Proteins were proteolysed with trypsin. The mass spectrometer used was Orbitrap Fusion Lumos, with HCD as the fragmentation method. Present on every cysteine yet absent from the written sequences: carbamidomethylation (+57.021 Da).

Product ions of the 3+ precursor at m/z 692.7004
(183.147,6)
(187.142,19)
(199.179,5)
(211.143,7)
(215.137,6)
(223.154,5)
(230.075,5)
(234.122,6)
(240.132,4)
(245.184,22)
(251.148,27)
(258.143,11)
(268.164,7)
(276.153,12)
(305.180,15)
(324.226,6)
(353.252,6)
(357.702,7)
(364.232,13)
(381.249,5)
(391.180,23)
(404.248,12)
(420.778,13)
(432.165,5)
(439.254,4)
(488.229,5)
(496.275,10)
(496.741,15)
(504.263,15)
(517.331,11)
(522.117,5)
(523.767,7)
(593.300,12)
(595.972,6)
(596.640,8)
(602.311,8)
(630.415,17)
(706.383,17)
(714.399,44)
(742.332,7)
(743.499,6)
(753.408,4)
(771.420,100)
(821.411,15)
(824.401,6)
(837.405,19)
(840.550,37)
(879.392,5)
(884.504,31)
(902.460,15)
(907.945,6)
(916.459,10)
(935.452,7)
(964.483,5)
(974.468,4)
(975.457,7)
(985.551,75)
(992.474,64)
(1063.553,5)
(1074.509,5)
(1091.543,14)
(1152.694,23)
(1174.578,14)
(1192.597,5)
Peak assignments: int(PL-CO) (183.147), int(TI-CO) (187.142), int(PL) (211.143), int(TI) (215.137), a2 (223.154), int(DN) (230.075), b2 (251.148), y2-H2O (258.143), int(IGP) (268.164), y2 (276.153), int(PLI) (324.226), y6^2 (357.702), b3 (364.232), int(IGPL) (381.249), y3 (391.180), int(PLID) (439.254), b10-NH3^2 (488.229), b10^2 (496.741), y4 (504.263), b6 (593.300), b7 (706.383), y6 (714.399), y7-H2O (753.408), y7 (771.420), b8 (821.411), y8 (884.504), b9 (935.452), a10 (964.483), b10-H2O (974.468), y9 (985.551), b10 (992.474), a11 (1063.553), b11-NH3 (1074.509), b11 (1091.543), b12-H2O (1174.578), b12 (1192.597)
Candidate sequences:
* LHIGDGLDNGVTIGPLIDEK	secure, 99%
Mods: none
Calculated monoisotopic mass: 2075.0899 Da
Precursor mass error: -5.1 ppm
Matched intensity: 67%
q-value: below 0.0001
Order taken from the database: L1-H2, G4-G6, P15-L16, E19-K20